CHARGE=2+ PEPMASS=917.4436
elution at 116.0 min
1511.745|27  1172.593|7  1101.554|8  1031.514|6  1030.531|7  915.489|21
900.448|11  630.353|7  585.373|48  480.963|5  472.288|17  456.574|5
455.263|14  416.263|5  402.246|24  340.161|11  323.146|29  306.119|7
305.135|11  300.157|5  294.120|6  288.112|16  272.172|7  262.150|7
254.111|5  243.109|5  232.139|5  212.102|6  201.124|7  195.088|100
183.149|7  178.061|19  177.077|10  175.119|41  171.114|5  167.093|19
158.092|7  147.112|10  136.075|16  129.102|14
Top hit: GHQPNQAADTGGDIPLSR (confidence 0.99)
Modifications: none | Chemical formula: C75H120N26O28 | Error: -2.1 ppm | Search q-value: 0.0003 | Species: Chlamydomonas reinhardtii | Specificity: one end was not made by the enzyme
Peak assignments: y1-17 at 158.092; a2 at 167.093; y1 at 175.119; b2-18 at 177.077; b2 at 195.088; internal LS at 201.124; internal PN at 212.102; internal NQ at 243.109; y2 at 262.150; b3-18 at 305.135; b3-17 at 306.119; b3 at 323.146; internal QPN at 340.161; y4-17 at 455.263; y4 at 472.288; y5 at 585.373; y9 at 915.489; y11 at 1101.554; y12 at 1172.593; y15 at 1511.745

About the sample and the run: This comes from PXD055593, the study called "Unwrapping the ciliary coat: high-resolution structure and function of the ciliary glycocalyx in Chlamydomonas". The sample was taken from Chlamydomonas reinhardtii. Sample details: strain: M32; genotype: wild type; material: isolated cilia. For digestion, trypsin was used. Peptides were fragmented with HCD and the spectra were recorded on Q Exactive HF.